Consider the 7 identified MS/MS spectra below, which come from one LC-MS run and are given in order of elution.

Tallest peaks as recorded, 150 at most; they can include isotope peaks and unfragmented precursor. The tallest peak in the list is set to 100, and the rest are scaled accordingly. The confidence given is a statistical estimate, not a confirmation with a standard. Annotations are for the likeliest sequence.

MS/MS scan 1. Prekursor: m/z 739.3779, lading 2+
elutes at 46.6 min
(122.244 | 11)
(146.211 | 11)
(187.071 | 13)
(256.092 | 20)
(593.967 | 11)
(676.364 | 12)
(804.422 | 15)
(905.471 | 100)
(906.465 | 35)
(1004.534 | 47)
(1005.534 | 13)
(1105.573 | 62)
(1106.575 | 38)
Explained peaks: 905.471 -> y8, 1105.573 -> y10, 1004.534 -> y9, 1106.575 -> y10 M+1, 256.092 -> b3-H2O, 804.422 -> y7, 1005.534 -> y9 M+1, 187.071 -> b2, 676.364 -> y6
Assignment: GESVTVTQAITESR - 0.90
Intensity explained: 82%
Source protein: DUF975 family protein (IGS65_005280, A0AAX1JZL9)
Measured neutral mass: 1476.741 Da

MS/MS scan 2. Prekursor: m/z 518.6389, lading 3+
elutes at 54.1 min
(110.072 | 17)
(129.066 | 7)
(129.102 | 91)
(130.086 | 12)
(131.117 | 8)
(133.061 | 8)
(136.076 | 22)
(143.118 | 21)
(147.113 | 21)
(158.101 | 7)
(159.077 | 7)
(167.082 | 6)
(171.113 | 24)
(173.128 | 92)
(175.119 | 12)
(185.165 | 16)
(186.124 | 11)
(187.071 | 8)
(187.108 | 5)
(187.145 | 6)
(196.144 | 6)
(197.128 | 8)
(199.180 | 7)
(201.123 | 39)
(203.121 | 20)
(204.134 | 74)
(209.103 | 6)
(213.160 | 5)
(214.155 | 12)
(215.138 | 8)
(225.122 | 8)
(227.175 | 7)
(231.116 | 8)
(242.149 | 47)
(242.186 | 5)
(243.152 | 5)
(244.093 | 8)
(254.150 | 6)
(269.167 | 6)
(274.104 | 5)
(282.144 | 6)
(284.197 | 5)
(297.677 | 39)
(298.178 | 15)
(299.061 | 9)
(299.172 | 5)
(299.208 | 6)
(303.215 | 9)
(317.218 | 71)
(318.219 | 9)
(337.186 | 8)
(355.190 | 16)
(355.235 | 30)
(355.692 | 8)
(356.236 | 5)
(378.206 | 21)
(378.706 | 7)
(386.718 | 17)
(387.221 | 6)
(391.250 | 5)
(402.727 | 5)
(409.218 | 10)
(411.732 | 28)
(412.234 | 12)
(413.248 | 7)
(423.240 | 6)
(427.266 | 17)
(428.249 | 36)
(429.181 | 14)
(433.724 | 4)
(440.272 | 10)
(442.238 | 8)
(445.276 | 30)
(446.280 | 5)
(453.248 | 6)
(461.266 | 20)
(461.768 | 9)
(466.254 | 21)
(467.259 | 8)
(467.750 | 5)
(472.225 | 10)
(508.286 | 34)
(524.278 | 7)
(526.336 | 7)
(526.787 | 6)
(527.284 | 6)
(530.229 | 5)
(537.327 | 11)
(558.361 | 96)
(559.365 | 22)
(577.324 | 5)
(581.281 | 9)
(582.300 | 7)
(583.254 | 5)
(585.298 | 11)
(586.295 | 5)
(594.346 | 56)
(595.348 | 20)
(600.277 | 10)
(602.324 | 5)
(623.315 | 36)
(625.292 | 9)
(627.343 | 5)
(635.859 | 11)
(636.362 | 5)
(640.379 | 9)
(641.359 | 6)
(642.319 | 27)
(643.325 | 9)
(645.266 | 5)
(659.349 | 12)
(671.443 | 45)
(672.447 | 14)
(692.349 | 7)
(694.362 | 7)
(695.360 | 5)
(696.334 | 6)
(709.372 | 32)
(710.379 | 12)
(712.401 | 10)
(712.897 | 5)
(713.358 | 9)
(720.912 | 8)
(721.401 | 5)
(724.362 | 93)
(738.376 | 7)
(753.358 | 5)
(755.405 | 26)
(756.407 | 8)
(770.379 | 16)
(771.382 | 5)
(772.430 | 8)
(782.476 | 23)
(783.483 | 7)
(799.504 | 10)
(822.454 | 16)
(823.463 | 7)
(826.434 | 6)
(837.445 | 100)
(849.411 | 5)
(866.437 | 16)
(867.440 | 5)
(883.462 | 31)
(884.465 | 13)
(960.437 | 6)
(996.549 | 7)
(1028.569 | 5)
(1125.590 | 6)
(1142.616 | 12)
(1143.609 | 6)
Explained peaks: 558.361 -> y5, 129.102 -> y1-H2O, 204.134 -> y2, 317.218 -> y3, 671.443 -> y6, 428.249 -> y4-NH3, 883.462 -> b8, 355.235 -> QIL internal, 445.276 -> y4, 755.405 -> b7, 171.113 -> b2, 782.476 -> y7-NH3, 559.365 -> y5 M+1, 378.206 -> b7^2+, 147.113 -> y1, 143.118 -> a2, 427.266 -> y4-H2O, 866.437 -> b8-NH3, 672.447 -> y6 M+1, 884.465 -> b8 M+1, 130.086 -> y1-NH3, 1142.616 -> y10, 186.124 -> y2-H2O, 635.859 -> y11^2+, 799.504 -> y7, 712.401 -> y13-NH3^2+, 318.219 -> y3 M+1, 640.379 -> b6, 756.407 -> b7 M+1, 720.912 -> y13^2+, 442.238 -> b8^2+, 996.549 -> b9, 413.248 -> GLKN internal, 526.336 -> b5, 783.483 -> y7-NH3 M+1, 738.376 -> b7-NH3, 378.706 -> b7^2+ M+1, 299.208 -> y3-H2O, 1125.590 -> y10-NH3, 712.897 -> y13-NH3^2+ M+1, 356.236 -> QIL internal M+1, 446.280 -> y4 M+1, 284.197 -> b3, 867.440 -> b8-NH3 M+1, 1028.569 -> y9, 299.172 -> QIG internal, 636.362 -> y11^2+ M+1, 187.108 -> y2-NH3, 627.343 -> y11-NH3^2+, 433.724 -> b8-NH3^2+
Assignment: LGLKNNDQILQIGK - 0.99
Intensity explained: 40%
Source protein: RIP metalloprotease (IGS65_009450, A0AAX1K2A9)
Measured neutral mass: 1552.895 Da
Looks chimeric with: SIITDVYAR (2+), giving 175.119 -> y1, 201.123 -> b2, 409.218 -> y3, 508.286 -> y4, 623.315 -> y5, 724.362 -> y6, 837.445 -> y7

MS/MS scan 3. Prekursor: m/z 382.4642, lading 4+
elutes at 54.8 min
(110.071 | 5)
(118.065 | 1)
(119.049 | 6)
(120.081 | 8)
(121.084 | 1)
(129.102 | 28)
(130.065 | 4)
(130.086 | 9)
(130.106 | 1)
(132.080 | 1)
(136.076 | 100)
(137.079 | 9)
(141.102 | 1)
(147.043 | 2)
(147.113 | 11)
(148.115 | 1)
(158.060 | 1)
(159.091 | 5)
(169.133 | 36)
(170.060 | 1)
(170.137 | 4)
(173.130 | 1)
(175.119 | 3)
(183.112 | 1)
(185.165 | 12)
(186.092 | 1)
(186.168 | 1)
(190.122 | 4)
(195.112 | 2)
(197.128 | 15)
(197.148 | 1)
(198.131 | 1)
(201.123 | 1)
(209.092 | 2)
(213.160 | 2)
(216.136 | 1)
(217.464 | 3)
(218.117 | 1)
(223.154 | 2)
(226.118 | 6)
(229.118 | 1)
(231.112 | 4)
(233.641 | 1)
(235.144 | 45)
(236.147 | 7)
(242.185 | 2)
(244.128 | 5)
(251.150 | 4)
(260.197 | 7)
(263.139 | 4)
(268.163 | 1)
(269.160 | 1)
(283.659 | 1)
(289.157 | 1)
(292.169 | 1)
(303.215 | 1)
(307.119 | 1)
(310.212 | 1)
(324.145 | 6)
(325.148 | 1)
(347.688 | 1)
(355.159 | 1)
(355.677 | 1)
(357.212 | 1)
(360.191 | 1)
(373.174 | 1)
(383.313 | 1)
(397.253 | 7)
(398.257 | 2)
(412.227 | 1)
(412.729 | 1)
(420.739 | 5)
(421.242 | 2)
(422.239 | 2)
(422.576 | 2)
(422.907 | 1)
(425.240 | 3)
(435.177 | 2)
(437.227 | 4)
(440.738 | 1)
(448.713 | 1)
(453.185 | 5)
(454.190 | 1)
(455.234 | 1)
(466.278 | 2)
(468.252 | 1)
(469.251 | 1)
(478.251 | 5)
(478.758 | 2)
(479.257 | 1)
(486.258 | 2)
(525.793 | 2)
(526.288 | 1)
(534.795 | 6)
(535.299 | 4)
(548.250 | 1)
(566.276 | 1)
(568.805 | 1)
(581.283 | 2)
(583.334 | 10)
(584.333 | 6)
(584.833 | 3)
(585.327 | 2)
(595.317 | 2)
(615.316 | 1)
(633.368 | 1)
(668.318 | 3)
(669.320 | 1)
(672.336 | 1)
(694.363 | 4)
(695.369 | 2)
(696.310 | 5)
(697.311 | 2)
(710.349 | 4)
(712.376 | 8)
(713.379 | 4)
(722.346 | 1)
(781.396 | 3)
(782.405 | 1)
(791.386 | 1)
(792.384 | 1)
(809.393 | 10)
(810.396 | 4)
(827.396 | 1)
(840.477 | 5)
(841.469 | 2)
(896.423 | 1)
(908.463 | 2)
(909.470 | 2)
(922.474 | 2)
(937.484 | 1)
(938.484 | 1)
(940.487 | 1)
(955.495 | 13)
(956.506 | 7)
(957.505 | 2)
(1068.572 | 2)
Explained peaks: 136.076 -> immonium Y, 235.144 -> a2, 169.133 -> VP-CO internal, 129.102 -> y1-H2O, 197.128 -> VP internal, 955.495 -> y7, 185.165 -> VI-CO internal, 147.113 -> y1, 583.334 -> y4, 130.086 -> y1-NH3, 137.079 -> immonium Y M+1, 712.376 -> y5, 397.253 -> y3, 236.147 -> a2 M+1, 956.506 -> y7 M+1, 260.197 -> y2, 324.145 -> WH internal, 534.795 -> y8^2+, 584.333 -> y4 M+1, 159.091 -> immonium W, 110.071 -> immonium H, 453.185 -> EWH internal, 420.739 -> y6^2+, 478.251 -> y7^2+, 840.477 -> y6, 244.128 -> DK internal, 263.139 -> b2, 251.150 -> HL internal, 694.363 -> y5-H2O, 713.379 -> y5 M+1, 535.299 -> y8^2+ M+1, 170.137 -> VP-CO internal M+1, 437.227 -> WHL internal, 425.240 -> PVID internal, 486.258 -> IDKE internal, 213.160 -> VI internal, 398.257 -> y3 M+1, 478.758 -> y7^2+ M+1, 422.239 -> y10^3+, 223.154 -> HL-CO internal, 581.283 -> KEWH internal, 1068.572 -> y8, 525.793 -> y8-H2O^2+, 695.369 -> y5-H2O M+1, 421.242 -> y6^2+ M+1, 957.505 -> y7 M+2, 422.576 -> y10^3+ M+1, 435.177 -> EWH-H2O internal, 242.185 -> y2-H2O, 412.227 -> y6-NH3^2+, 310.212 -> PVI internal, 937.484 -> y7-H2O, 186.168 -> VI-CO internal M+1, 283.659 -> y4-NH3^2+, 469.251 -> y7-H2O^2+, 201.123 -> ID-CO internal, 479.257 -> y7^2+ M+2, 216.136 -> DK-CO internal, 454.190 -> EWH internal M+1, 198.131 -> VP internal M+1, 412.729 -> y6-NH3^2+ M+1, 347.688 -> y5-H2O^2+, 292.169 -> y4^2+, 938.484 -> y7-H2O M+1, 360.191 -> b3, 357.212 -> IDK internal, 422.907 -> y10^3+ M+2, 229.118 -> ID internal, 325.148 -> WH internal M+1, 130.106 -> y1-H2O M+1, 148.115 -> y1 M+1
Assignment: YVPVIDKEWHLK - 0.99
Intensity explained: 79%
Source protein: Quaternary amine transport ATP-binding protein (IGS65_007385, A0AAX1K1G4)
Measured neutral mass: 1525.828 Da

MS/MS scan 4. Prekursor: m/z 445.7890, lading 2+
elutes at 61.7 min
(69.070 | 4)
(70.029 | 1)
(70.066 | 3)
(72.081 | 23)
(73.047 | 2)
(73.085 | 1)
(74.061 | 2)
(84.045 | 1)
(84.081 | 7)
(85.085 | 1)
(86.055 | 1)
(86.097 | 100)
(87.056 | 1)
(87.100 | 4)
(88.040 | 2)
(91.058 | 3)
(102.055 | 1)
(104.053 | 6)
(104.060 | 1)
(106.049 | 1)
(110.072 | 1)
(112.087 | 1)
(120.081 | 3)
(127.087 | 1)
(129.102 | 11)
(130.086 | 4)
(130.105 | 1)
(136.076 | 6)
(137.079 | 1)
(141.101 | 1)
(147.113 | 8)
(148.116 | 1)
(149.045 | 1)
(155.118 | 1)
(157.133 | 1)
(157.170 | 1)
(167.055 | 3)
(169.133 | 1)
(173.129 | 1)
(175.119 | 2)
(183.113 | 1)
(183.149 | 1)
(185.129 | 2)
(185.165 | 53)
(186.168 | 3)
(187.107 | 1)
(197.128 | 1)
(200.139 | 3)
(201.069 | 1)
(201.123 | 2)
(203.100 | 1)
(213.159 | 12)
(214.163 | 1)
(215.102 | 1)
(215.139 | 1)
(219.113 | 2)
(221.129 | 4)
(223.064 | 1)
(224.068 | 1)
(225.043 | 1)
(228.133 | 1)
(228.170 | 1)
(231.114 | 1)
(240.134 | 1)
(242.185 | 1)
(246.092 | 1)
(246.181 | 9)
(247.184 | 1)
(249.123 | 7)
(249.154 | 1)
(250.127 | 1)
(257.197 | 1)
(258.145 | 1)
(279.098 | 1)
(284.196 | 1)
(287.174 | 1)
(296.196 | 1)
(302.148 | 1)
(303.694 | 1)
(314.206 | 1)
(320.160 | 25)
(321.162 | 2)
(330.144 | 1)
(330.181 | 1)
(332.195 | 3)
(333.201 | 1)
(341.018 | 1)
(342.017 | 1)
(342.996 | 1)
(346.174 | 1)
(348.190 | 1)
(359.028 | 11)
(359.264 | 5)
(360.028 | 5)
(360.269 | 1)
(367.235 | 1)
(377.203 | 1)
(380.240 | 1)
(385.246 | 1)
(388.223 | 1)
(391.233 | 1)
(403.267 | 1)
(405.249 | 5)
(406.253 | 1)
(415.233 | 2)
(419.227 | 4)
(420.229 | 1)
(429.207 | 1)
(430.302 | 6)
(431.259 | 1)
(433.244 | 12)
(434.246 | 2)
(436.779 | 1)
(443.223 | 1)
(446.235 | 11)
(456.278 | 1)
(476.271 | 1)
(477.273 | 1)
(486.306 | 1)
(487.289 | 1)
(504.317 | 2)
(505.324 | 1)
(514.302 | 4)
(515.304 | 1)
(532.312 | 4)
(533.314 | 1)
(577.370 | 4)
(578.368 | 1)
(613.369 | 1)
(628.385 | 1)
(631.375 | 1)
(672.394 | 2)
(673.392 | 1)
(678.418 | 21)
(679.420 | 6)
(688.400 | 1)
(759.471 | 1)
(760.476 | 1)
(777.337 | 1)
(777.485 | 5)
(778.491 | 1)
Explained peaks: 86.097 -> immonium L/I, 185.165 -> a2, 320.160 -> TFA internal, 72.081 -> immonium V, 678.418 -> y6, 213.159 -> b2, 433.244 -> TFAL internal, 129.102 -> y1-H2O, 246.181 -> y2, 147.113 -> y1, 249.123 -> TF internal, 84.081 -> immonium K-NH3, 430.302 -> y4, 679.420 -> y6 M+1, 359.264 -> y3, 777.485 -> y7, 419.227 -> VTFA internal, 532.312 -> b5, 577.370 -> y5, 130.086 -> y1-NH3, 221.129 -> TF-CO internal, 87.100 -> immonium L/I M+1, 514.302 -> b5-H2O, 120.081 -> immonium F, 186.168 -> a2 M+1, 332.195 -> FAL internal, 185.129 -> AL internal, 321.162 -> TFA internal M+1, 74.061 -> immonium T, 434.246 -> TFAL internal M+1, 201.123 -> VT internal, 219.113 -> FA internal, 504.317 -> a5, 183.113 -> VT-H2O internal, 778.491 -> y7 M+1, 759.471 -> y7-H2O, 296.196 -> b3-H2O, 330.181 -> VTF-H2O internal, 228.170 -> y2-H2O, 173.129 -> VT-CO internal, 314.206 -> b3, 380.240 -> y7-H2O^2+, 578.368 -> y5 M+1, 284.196 -> ALV internal, 302.148 -> TFA-H2O internal, 533.314 -> b5 M+1, 130.105 -> y1-H2O M+1, 348.190 -> VTF internal, 250.127 -> TF internal M+1, 214.163 -> b2 M+1, 247.184 -> y2 M+1, 157.133 -> AL-CO internal, 73.085 -> immonium V M+1, 760.476 -> y7-H2O M+1, 515.304 -> b5-H2O M+1, 420.229 -> VTFA internal M+1, 333.201 -> FAL internal M+1, 85.085 -> immonium K-NH3 M+1, 436.779 -> prec-H2O^2+, 231.114 -> TF-H2O internal, 148.116 -> y1 M+1, 360.269 -> y3 M+1, 505.324 -> a5 M+1
Assignment: IVTFALVK - 0.99
Intensity explained: 79%
Source protein: DNA gyrase subunit A (gyrA, A0A0D6A8N6)
Measured neutral mass: 889.563 Da

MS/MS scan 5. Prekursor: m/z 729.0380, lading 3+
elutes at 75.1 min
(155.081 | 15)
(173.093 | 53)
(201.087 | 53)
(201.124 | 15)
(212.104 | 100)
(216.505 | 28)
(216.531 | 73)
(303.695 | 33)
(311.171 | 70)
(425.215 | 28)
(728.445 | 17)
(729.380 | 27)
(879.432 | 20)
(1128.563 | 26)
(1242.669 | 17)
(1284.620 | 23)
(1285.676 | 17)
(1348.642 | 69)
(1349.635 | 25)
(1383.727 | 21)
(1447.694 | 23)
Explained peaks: 311.171 -> PNV internal, 1348.642 -> y11, 173.093 -> a2, 201.087 -> b2, 425.215 -> NPNV internal, 1128.563 -> y9, 1349.635 -> y11 M+1, 1447.694 -> y12, 879.432 -> y15^2+
Assignment: AEINPNVVGYSFTM[+15.9949]EEIKK - 0.90
Intensity explained: 49%
Measured neutral mass: 2184.092 Da

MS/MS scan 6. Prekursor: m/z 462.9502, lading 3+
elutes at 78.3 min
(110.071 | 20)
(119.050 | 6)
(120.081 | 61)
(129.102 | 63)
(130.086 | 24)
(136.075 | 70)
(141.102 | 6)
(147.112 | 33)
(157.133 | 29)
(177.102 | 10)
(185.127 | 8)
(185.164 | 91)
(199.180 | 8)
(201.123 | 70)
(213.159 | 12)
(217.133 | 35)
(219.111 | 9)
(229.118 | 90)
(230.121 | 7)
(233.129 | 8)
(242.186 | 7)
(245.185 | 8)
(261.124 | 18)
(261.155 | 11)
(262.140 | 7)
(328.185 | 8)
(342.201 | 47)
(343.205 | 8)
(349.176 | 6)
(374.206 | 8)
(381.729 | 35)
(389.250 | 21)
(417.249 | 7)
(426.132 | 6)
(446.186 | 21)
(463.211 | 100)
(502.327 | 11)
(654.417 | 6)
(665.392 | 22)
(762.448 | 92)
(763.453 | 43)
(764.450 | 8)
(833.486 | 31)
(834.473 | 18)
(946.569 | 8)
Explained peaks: 762.448 -> y7, 185.164 -> a2, 229.118 -> ID internal, 201.123 -> ID-CO internal, 136.075 -> immonium Y, 129.102 -> y1-H2O, 342.201 -> IDL internal, 763.453 -> y7 M+1, 381.729 -> y7^2+, 147.112 -> y1, 833.486 -> y8, 157.133 -> LA-CO internal, 130.086 -> y1-NH3, 665.392 -> y6, 389.250 -> y4, 261.124 -> PY internal, 213.159 -> b2, 261.155 -> y3, 502.327 -> y5, 185.127 -> LA internal, 946.569 -> y9, 328.185 -> b3, 233.129 -> PY-CO internal, 374.206 -> PYL internal, 343.205 -> IDL internal M+1, 764.450 -> y7 M+2, 242.186 -> LK internal, 230.121 -> ID internal M+1, 417.249 -> y8^2+
Assignment: VIDLLAPYLKGGK - 0.99
Intensity explained: 73%
Source protein: ATP synthase subunit beta (atpD, P95789)
Measured neutral mass: 1385.829 Da

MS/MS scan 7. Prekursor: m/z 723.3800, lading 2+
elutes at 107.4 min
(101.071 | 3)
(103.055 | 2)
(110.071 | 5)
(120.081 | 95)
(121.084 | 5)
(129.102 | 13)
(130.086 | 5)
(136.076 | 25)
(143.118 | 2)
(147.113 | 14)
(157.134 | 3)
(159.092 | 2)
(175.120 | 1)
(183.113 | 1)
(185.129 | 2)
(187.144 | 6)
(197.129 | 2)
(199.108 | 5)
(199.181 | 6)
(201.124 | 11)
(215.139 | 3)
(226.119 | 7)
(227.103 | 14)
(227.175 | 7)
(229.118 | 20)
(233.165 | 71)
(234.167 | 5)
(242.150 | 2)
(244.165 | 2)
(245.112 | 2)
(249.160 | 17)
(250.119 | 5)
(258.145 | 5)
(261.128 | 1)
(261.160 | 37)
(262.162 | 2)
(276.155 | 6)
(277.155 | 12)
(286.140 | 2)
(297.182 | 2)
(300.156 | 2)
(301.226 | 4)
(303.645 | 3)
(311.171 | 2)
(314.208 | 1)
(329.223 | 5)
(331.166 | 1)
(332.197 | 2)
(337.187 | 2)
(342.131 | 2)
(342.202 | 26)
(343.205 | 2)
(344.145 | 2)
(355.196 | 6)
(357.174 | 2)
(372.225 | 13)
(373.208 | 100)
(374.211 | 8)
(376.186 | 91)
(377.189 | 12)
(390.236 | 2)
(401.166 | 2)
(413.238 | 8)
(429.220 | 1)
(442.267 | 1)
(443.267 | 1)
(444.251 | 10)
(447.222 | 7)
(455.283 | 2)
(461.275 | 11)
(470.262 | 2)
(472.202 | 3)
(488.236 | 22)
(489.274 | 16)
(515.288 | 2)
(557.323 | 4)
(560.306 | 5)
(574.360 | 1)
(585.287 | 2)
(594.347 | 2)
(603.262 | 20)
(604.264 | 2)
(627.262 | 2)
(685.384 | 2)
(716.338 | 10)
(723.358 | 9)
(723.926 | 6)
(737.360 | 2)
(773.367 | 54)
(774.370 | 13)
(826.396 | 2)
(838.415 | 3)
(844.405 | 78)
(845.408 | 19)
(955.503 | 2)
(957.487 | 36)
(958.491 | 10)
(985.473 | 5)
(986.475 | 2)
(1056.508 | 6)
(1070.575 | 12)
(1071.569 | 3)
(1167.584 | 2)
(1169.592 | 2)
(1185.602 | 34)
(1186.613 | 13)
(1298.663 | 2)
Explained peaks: 373.208 -> y3, 120.081 -> immonium F, 376.186 -> b3, 844.405 -> y8, 233.165 -> a2, 773.367 -> y7, 261.160 -> b2, 957.487 -> y9, 1185.602 -> y11, 342.202 -> LDL internal, 488.236 -> y4, 603.262 -> y5, 229.118 -> LD internal, 845.408 -> y8 M+1, 489.274 -> b4, 227.103 -> PE internal, 147.113 -> y1, 774.370 -> y7 M+1, 129.102 -> y1-H2O, 1186.613 -> y11 M+1, 1070.575 -> y10, 377.189 -> b3 M+1, 461.275 -> a4, 201.124 -> LD-CO internal, 958.491 -> y9 M+1, 374.211 -> y3 M+1, 413.238 -> DLLA internal, 227.175 -> LL internal, 276.155 -> y2, 199.181 -> LL-CO internal, 355.196 -> y3-H2O, 258.145 -> y2-H2O, 130.086 -> y1-NH3, 234.167 -> a2 M+1, 121.084 -> immonium F M+1, 199.108 -> PE-CO internal, 1071.569 -> y10 M+1, 157.134 -> LA-CO internal, 344.145 -> IDD internal, 286.140 -> GID internal, 357.174 -> AGID internal, 242.150 -> LAG internal, 826.396 -> y8-H2O, 262.162 -> b2 M+1, 401.166 -> GIDD internal, 455.283 -> LDLL internal, 185.129 -> LA internal, 342.131 -> DPE internal, 343.205 -> LDL internal M+1, 1167.584 -> y11-H2O, 604.264 -> y5 M+1
Assignment: FLDLLAGIDDPEK - 0.99
Intensity explained: 80%
Source protein: GMP synthase [glutamine-hydrolyzing] (guaA, Q8DU81)
Measured neutral mass: 1444.745 Da

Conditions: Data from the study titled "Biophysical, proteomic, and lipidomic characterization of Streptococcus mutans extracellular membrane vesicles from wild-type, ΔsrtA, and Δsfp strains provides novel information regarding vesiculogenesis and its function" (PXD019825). The sample was prepared from Streptococcus mutans serotype C. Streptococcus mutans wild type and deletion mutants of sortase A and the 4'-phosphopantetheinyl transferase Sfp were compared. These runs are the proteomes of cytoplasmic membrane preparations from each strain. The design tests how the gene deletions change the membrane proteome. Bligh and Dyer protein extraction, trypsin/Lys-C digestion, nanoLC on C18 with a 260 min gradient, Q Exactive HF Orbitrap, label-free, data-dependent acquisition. Sample details: material: cytoplasmic membrane; medium: Terleckyj defined medium; genotype: srtA deletion. For digestion, trypsin was used. Measured on Q Exactive HF.